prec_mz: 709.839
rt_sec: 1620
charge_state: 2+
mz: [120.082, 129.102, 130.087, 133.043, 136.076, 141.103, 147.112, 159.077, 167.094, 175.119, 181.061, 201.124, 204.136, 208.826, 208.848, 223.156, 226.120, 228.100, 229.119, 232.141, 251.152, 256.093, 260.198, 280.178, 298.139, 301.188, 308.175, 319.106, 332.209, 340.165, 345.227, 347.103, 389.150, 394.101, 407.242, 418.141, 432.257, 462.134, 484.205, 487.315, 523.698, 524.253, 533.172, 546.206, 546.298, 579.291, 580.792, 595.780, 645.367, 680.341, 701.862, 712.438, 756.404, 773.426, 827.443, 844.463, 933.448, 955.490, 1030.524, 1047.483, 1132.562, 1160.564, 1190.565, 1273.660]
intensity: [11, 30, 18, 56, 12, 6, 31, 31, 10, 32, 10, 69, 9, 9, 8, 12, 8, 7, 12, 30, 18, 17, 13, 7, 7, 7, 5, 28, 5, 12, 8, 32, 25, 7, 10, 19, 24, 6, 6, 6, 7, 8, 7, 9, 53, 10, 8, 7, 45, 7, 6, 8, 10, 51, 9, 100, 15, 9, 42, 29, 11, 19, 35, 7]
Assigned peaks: 133.043 -> imm(C(cam)), 175.119 -> y1, 201.124 -> a2, 229.119 -> b2, 232.141 -> y2, 319.106 -> int. C(cam)E(cam)-CO, 345.227 -> y3, 347.103 -> int. C(cam)E(cam), 389.150 -> b3, 418.141 -> int. C(cam)E(cam)A, 432.257 -> y4, 546.298 -> y5, 595.780 -> y10++, 645.367 -> y6, 756.404 -> y7-NH3, 773.426 -> y7, 827.443 -> y8-NH3, 844.463 -> y8, 1030.524 -> y9, 1190.565 -> y10
ID: DIC(cam)E(cam)AQVNSLGR (prob. 90%)
Molecular formula: C56H95N19O22S | Cleavages seen: 10 of 11 | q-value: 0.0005 | Neutral mass: 1417.663 Da

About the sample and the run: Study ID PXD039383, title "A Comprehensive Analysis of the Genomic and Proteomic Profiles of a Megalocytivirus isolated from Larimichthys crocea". This one is from Megalocytivirus sp. Experimental condition: strain: FD201807; material: supernatant of virus-infected cells; genome: OQ475017. Digested with trypsin. Acquisition: HCD on Q Exactive HF.